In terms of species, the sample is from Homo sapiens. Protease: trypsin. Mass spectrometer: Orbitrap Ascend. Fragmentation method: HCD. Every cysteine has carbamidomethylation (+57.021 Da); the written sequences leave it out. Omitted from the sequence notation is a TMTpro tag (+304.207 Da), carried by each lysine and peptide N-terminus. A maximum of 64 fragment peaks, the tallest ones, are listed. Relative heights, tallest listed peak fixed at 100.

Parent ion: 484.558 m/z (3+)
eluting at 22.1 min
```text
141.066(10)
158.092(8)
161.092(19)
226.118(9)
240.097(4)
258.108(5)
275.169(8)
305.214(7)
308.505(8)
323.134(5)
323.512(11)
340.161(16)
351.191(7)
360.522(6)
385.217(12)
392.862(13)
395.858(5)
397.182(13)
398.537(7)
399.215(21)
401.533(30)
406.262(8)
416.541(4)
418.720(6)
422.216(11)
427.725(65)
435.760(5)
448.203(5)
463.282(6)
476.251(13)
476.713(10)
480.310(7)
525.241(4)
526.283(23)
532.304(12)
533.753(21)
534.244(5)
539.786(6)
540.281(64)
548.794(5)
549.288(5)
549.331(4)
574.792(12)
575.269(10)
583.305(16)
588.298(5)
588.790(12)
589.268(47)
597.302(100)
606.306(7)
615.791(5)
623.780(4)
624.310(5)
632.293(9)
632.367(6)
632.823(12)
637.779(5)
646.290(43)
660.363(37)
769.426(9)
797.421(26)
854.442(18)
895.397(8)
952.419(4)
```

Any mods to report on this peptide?
Yes, it has phosphorylation on S3.

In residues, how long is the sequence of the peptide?
11 residues in total.

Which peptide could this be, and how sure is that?
TGS[+79.9663]QHGPQNAA (0.99)

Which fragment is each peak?
161.092 (y2); 226.118 (internal PQ); 258.108 (y3-NH3); 305.214 (whole tag); 340.161 (internal PQN); 397.182 (internal GPQN); 399.215 (b5-H3PO4^2); 406.262 (b1); 427.725 (b6-H3PO4^2); 448.203 (b5^2); 463.282 (b2); 476.251 (b7-H3PO4^2); 476.713 (b6^2); 525.241 (b7^2); 532.304 (b3-H3PO4); 540.281 (b8-H3PO4^2); 589.268 (b8^2); 597.302 (b9-H3PO4^2); 632.823 (b10-H3PO4^2); 637.779 (b9-NH3^2); 646.290 (b9^2); 660.363 (b4-H3PO4); 797.421 (b5-H3PO4); 854.442 (b6-H3PO4); 895.397 (b5); 952.419 (b6)

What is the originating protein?
Catenin delta-2 (CTNND2, Q9UQB3), residues 472 to 482.